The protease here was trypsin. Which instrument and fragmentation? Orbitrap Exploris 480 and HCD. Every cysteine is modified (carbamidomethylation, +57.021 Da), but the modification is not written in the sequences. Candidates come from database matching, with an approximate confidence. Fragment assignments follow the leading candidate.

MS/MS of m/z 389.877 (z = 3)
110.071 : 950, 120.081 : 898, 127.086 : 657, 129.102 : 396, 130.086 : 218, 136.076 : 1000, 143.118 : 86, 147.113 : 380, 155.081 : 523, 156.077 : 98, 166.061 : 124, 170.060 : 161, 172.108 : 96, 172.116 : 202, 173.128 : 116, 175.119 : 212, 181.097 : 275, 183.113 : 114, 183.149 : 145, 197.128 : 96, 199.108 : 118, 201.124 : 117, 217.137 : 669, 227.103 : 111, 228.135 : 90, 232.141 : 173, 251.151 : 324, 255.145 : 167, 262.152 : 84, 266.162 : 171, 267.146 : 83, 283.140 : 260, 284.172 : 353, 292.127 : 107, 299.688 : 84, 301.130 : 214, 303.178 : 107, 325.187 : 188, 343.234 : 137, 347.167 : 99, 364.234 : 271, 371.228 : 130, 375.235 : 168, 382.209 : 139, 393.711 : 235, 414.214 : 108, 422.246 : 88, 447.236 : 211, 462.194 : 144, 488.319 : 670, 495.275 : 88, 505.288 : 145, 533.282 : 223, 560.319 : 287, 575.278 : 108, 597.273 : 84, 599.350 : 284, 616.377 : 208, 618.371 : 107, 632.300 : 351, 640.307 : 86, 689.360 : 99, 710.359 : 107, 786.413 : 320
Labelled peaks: 147.11 = y1 +K, 284.17 = y2 +H, 447.24 = y3 +Y, 560.32 = y4 +L, 689.36 = y5 +E, 786.41 = y6 +P, 393.71 = y6 2+, 155.08 = b2 +GP, 382.21 = b4 +IN, 129.10 = y1-H2O, 130.09 = y1-NH3, 266.16 = y2-H2O, 267.15 = y2-NH3, 127.09 = a2, 325.19 = PIN internal, 414.21 = LYH internal, 640.31 = PELYH internal, 110.07 = immonium H, 136.08 = immonium Y
Putative peptide: GPINPELYHK
Estimated confidence: firm
Next best: none
Mods: none
Chemical formula: C54H82N14O15
Calculated monoisotopic mass: 1166.6084 Da
Explained intensity: 43%
Bonds covered: 7 of 9
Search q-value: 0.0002